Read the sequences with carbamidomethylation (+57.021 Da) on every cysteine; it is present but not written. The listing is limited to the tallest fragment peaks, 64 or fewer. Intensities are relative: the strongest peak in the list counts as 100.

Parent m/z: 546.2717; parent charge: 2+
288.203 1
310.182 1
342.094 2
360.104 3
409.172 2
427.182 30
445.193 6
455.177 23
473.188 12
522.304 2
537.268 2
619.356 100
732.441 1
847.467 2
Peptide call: EDDIPSFIR (prob. 99%)
Modified residues: none | Molecular formula: C48H74N12O17 | Calculated monoisotopic mass: 1090.5295 Da | Share of listed intensity explained: 83% | Cleavages seen: 5 of 8 | Observed mass: 1090.529 Da | Stretches of unproven order: E1-D2, S6-F7, I8-R9
Annotated peaks:
* 288.203 = y_2
* 310.182 = y_5++
* 342.094 = b_3-H2O
* 360.104 = b_3
* 445.193 = a_4
* 455.177 = b_4-H2O
* 473.188 = b_4
* 522.304 = y_4
* 537.268 = prec-H2O++
* 619.356 = y_5
* 732.441 = y_6
* 847.467 = y_7

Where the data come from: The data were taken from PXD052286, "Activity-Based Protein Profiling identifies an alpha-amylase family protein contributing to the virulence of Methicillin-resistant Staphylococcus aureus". Organism of origin: Staphylococcus aureus. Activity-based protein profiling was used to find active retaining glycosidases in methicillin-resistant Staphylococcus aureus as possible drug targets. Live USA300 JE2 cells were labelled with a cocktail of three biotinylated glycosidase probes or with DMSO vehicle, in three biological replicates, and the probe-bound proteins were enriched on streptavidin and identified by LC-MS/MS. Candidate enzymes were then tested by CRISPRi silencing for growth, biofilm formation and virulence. Recorded for this sample: strain: USA300 JE2; material: cells; medium: tryptic soy agar with 100 mM MgCl2; time: 24 h growth; extract: streptavidin enrichment of probe-labelled proteins. Digestion was done with trypsin. Fragmentation by CID; spectra measured on LTQ Orbitrap.